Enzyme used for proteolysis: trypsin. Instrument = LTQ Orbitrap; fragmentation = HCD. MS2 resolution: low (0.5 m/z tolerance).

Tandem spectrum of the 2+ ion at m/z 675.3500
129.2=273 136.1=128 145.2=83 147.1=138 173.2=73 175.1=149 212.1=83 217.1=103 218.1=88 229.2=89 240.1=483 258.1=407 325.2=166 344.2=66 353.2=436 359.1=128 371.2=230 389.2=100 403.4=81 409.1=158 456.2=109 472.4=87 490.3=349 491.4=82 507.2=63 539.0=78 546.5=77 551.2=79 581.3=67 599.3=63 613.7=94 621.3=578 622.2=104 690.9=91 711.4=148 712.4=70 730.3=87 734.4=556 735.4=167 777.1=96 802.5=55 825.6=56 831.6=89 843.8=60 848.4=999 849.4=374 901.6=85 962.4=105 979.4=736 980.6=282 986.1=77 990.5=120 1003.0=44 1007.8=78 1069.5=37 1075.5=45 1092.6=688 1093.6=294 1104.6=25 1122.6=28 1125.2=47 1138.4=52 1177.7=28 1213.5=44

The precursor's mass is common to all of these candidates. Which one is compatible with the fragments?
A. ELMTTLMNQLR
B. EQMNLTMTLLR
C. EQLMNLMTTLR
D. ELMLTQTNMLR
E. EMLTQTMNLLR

C
Per candidate, the matched b and y ions number 1 for A, 7 for B, 11 for C, 1 for D and 1 for E.

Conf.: high
Labelled peaks:
- 175.1: y1+
- 240.1: b2-H2O+
- 258.1: b2+
- 353.2: b3-H2O+
- 371.2: b3+
- 389.2: y3+
- 490.3: y4+
- 491.4: y4+ iso1
- 599.3: b5-NH3+
- 621.3: y5+
- 622.2: y5+ iso1
- 711.4: b6-H2O+
- 734.4: y6+
- 735.4: y6+ iso1
- 848.4: y7+
- 849.4: y7+ iso1
- 962.4: y8-NH3+
- 979.4: y8+
- 980.6: y8+ iso1
- 1075.5: y9-NH3+
- 1092.6: y9+
- 1093.6: y9+ iso1